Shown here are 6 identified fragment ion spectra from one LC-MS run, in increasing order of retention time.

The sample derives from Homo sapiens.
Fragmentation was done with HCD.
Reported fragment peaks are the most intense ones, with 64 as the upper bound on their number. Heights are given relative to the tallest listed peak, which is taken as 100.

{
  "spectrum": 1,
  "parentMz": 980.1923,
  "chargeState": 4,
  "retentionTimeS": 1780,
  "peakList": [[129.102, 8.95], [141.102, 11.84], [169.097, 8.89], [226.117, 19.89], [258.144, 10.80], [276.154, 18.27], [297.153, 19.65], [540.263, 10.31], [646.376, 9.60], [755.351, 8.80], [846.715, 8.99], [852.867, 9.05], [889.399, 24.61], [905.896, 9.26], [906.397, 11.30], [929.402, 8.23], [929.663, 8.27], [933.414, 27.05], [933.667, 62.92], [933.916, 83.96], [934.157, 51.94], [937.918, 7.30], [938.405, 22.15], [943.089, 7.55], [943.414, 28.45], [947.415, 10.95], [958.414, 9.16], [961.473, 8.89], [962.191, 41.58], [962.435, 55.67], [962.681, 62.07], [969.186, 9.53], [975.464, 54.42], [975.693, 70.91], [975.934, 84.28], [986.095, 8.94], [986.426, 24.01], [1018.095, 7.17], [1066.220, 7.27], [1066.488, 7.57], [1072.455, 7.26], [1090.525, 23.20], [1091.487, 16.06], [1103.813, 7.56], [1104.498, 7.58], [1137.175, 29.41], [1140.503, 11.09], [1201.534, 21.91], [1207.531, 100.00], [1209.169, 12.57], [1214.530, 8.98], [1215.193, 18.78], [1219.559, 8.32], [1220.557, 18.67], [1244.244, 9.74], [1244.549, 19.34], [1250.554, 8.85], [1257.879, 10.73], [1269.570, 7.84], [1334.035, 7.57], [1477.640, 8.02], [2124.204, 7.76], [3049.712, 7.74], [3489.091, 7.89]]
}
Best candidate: APQPDVKEEEEEKEEEKDKGDEEEEGEEKLEEK picked at isotope +1 (90%)
Fragment matches: 129.102 (y1-H2O), 141.102 (a2), 169.097 (b2), 258.144 (y2-H2O), 276.154 (y2), 297.153 (b3), 646.376 (y5), 755.351 (b13++), 889.399 (y15++), 905.896 (y30++++), 937.918 (y16-H2O++), 938.405 (y16-NH3++), 943.089 (b24+++), 961.473 (y8), 975.693 (parent-NH3++++), 986.095 (b25+++), 986.426 (b25+++ 13C), 1018.095 (y25+++), 1066.488 (y18-H2O++), 1090.525 (y9), 1103.813 (y27+++), 1201.534 (y10-H2O), 1207.531 (y30+++), 1214.530 (b31+++), 1219.559 (y10), 1220.557 (b21++), 1477.640 (y12)

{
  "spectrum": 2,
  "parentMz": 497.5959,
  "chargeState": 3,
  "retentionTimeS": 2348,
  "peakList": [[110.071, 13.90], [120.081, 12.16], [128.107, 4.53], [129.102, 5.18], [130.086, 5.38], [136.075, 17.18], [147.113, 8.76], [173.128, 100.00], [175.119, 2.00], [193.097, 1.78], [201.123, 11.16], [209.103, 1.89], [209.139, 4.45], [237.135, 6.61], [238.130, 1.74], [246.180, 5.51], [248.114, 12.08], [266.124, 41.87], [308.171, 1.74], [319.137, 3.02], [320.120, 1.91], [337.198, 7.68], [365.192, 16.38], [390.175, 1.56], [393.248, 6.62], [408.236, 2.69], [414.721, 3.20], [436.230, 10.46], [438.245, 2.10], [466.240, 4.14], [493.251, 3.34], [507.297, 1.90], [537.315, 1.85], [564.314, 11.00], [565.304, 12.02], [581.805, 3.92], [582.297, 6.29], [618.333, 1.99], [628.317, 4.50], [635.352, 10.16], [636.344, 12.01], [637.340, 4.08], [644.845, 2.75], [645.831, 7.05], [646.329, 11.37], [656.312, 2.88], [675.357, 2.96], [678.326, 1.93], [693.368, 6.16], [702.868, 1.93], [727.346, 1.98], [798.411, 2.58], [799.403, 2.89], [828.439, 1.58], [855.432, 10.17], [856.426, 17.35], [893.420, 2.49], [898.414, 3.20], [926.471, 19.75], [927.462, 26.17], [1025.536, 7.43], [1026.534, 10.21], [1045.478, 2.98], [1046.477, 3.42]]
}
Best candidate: SLGAHVAGYAGNFVK (99%)
Fragment matches: 110.071 (imm(H)), 120.081 (imm(F)), 129.102 (y1-H2O), 130.086 (y1-NH3), 136.075 (imm(Y)), 147.113 (y1), 173.128 (a2), 201.123 (b2), 209.103 (int AH), 209.139 (int HV-CO), 237.135 (int HV), 246.180 (y2), 266.124 (int GAH), 308.171 (int AHV), 319.137 (int GNF), 365.192 (int GAHV), 390.175 (int AGNF), 393.248 (y3), 438.245 (a5), 466.240 (b5), 507.297 (y4), 537.315 (a6), 564.314 (y5), 565.304 (b6), 581.805 (y11++), 618.333 (b7-H2O), 635.352 (y6), 636.344 (b7), 645.831 (y13++), 675.357 (b8-H2O), 693.368 (b8), 798.411 (y7), 828.439 (a9), 855.432 (y8), 856.426 (b9), 926.471 (y9), 927.462 (b10), 1025.536 (y10)

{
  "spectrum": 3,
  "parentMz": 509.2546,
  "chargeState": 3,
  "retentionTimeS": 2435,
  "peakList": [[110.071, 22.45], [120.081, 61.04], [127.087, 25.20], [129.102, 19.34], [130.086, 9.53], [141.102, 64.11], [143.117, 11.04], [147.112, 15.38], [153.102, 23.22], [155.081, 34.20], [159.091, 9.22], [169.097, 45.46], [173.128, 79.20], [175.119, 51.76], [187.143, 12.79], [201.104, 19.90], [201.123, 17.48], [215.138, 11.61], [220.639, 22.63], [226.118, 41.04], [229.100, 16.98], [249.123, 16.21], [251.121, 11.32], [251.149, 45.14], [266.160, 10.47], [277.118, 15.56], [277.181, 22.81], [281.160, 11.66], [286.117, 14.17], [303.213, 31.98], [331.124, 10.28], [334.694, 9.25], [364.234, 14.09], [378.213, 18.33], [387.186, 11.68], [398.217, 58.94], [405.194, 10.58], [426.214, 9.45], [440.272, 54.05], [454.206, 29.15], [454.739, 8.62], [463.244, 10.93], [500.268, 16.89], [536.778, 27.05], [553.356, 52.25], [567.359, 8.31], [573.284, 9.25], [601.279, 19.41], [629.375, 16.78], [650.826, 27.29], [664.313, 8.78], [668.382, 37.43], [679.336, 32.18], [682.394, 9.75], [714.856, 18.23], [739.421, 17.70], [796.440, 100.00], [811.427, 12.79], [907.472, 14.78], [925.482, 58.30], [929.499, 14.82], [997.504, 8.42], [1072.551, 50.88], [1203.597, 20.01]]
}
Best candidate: PAGPMFEGADIHKR (99%)
Fragment matches: 110.071 (imm(H)), 120.081 (imm(F)), 127.087 (int GP-CO), 141.102 (a2), 155.081 (int GP), 169.097 (b2), 175.119 (y1), 201.104 (int PM-CO), 220.639 (y3++), 226.118 (b3), 229.100 (int PM), 249.123 (int FE-CO), 251.149 (int IH), 266.160 (int HK), 277.118 (int FE), 277.181 (y4++), 303.213 (y2), 334.694 (y5++), 426.214 (a5), 440.272 (y3), 454.206 (b5), 463.244 (y8++), 536.778 (y9++), 553.356 (y4), 573.284 (a6), 601.279 (b6), 650.826 (y11++), 668.382 (y5), 679.336 (y12++), 714.856 (y13++), 739.421 (y6), 796.440 (y7), 907.472 (y8-H2O), 925.482 (y8), 1072.551 (y9), 1203.597 (y10)

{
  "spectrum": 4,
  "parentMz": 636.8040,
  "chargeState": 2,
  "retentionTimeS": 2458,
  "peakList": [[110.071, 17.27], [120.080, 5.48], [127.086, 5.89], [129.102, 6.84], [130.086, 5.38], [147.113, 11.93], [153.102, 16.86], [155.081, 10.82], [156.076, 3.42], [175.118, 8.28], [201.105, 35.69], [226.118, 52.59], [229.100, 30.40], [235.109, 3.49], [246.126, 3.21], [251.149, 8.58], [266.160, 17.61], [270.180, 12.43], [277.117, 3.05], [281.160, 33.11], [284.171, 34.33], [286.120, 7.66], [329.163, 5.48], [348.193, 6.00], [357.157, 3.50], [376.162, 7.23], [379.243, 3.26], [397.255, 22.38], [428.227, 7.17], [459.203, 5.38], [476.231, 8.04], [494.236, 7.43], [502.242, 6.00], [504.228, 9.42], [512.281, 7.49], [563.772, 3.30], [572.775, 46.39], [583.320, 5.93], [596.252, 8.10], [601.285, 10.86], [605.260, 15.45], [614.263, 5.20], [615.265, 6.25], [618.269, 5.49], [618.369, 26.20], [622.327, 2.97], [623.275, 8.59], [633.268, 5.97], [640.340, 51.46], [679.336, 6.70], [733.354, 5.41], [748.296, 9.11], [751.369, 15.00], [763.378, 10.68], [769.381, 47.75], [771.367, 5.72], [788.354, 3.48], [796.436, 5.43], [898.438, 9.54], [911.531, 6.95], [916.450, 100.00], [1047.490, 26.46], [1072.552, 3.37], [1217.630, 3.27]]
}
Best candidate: AGPMFEGADIHK (99%)
Fragment matches: 110.071 (imm(H)), 120.080 (imm(F)), 127.086 (int GP-CO), 129.102 (y1-H2O), 130.086 (y1-NH3), 147.113 (y1), 155.081 (int GP), 201.105 (int PM-CO), 226.118 (b3), 229.100 (int PM), 251.149 (int IH), 266.160 (y2-H2O), 277.117 (int FE), 284.171 (y2), 286.120 (int GPM), 329.163 (a4), 357.157 (b4), 379.243 (y3-H2O), 397.255 (y3), 476.231 (a5), 504.228 (b5), 512.281 (y4), 563.772 (y10-H2O++), 572.775 (y10++), 583.320 (y5), 601.285 (y11++), 622.327 (y6-H2O), 633.268 (b6), 640.340 (y6), 751.369 (y7-H2O), 769.381 (y7), 898.438 (y8-H2O), 916.450 (y8), 1047.490 (y9)

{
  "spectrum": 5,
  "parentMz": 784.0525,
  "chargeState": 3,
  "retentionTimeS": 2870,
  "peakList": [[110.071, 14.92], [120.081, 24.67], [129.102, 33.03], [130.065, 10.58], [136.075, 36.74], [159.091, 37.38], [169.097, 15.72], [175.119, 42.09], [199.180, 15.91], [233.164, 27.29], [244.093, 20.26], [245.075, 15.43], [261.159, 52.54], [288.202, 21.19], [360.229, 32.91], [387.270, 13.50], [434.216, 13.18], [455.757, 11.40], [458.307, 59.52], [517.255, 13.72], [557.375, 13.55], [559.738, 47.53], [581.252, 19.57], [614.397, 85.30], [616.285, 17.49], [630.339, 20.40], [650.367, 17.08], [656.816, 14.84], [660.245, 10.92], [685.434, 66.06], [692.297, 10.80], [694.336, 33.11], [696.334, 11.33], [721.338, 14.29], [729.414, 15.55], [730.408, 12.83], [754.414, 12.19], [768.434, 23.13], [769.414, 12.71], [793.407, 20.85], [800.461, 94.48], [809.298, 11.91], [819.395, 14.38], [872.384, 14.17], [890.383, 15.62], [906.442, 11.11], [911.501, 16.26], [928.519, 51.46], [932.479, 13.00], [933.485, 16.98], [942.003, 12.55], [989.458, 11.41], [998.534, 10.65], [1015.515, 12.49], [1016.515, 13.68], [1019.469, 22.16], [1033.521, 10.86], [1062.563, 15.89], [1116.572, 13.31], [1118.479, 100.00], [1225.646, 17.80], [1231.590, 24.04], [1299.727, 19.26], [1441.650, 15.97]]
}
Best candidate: IFVVNDSEDVDGMQDAGVAVLR picked at isotope +1 (90%)
Fragment matches: 120.081 (imm(F)), 175.119 (y1), 233.164 (a2), 244.093 (int QD), 245.075 (int ED), 261.159 (b2), 288.202 (y2), 360.229 (b3), 387.270 (y3), 455.757 (y9-H2O++), 458.307 (y4), 557.375 (y5), 614.397 (y6), 685.434 (y7), 800.461 (y8), 911.501 (y9-NH3), 928.519 (y9), 1019.469 (b9), 1116.572 (y11)

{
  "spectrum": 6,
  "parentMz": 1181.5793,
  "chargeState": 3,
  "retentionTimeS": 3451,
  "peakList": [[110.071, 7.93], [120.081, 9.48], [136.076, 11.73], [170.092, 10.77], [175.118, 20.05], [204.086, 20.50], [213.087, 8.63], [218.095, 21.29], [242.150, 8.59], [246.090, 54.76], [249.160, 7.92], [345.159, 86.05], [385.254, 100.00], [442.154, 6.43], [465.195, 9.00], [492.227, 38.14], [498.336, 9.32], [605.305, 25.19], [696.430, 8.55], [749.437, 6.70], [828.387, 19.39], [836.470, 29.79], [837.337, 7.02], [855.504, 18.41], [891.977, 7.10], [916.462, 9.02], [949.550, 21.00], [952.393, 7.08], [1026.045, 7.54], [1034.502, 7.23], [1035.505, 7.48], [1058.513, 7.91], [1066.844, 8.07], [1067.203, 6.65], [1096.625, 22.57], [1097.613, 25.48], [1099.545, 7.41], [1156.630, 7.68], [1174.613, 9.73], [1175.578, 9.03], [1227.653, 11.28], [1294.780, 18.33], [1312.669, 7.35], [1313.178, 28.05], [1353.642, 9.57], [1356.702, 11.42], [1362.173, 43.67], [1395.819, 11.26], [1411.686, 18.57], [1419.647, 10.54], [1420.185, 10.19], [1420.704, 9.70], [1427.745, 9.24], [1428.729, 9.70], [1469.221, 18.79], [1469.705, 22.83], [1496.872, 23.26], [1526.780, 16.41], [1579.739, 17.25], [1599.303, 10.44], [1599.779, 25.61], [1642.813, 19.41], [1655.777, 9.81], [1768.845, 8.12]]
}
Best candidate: NMVFIVDPAHETTAELMNTAEMFLSNHIPLR picked at isotope +1 (90%)
Fragment matches: 110.071 (imm(H)), 120.081 (imm(F)), 175.118 (y1), 213.087 (int DP), 218.095 (a2), 246.090 (b2), 345.159 (b3), 385.254 (y3), 492.227 (b4), 498.336 (y4), 605.305 (b5), 749.437 (y6), 828.387 (b15++), 836.470 (y7), 916.462 (b8), 949.550 (y8), 1035.505 (y18-NH3++), 1096.625 (y9), 1099.545 (y29+++), 1175.578 (parent-NH3+++), 1227.653 (y10), 1353.642 (b24++), 1356.702 (y11), 1362.173 (y24++), 1427.745 (y12), 1469.221 (y26++), 1599.303 (y28++), 1642.813 (y14), 1655.777 (b15), 1768.845 (b16)